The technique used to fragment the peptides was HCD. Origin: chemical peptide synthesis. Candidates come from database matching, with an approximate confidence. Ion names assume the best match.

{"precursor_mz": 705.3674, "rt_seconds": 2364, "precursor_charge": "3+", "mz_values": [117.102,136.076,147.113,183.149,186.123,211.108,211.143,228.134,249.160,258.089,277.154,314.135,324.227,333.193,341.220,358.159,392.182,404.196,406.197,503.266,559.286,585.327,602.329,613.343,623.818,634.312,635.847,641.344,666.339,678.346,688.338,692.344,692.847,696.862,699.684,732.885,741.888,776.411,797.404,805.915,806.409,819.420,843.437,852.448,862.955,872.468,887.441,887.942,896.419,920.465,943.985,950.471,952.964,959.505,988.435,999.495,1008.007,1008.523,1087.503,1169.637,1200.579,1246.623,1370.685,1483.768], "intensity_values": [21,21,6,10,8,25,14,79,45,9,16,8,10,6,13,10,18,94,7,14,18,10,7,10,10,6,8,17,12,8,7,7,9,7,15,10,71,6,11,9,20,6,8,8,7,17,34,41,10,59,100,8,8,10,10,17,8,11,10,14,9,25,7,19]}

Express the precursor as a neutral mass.
2113.080 Da = 3 × (m/z − 1.00728).

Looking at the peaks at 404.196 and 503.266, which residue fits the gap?
Gap of 99.070 observed, consistent with residue mass 99.068 for valine (V).

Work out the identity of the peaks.
m/z 147.113: y1
m/z 404.196: y3
m/z 503.266: y4
m/z 602.329: y5
m/z 1246.623: y11
m/z 623.818: y11(2+)
m/z 692.344: y12(2+)
m/z 805.915: y14(2+)
m/z 887.441: y15(2+)
m/z 943.985: y16(2+)
m/z 1008.007: y17(2+)
m/z 228.134: b2
m/z 341.220: b3
m/z 692.847: b12(2+)
m/z 806.409: b14(2+)
m/z 999.495: y17-17(2+)
m/z 211.108: b2-17
m/z 797.404: b14-18(2+)
m/z 699.684: prec-17(3+)
m/z 249.160: int(LY-28)
m/z 258.089: int(PC[Carbamidomethyl])
m/z 277.154: int(LY)
m/z 136.076: Y immonium
m/z 887.942: y15(2+) isotope

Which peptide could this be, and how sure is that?
  VQLYNLHPFGSQQVVPC[Carbamidomethyl]K: 0.99

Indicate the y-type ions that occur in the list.
y1, y3, y4, y5, y11, y12, y14, y15, y16 and y17.

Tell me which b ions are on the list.
b2, b3, b12 and b14.

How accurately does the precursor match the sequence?
The error is +1.2 ppm, given a calculated m/z of 705.3666.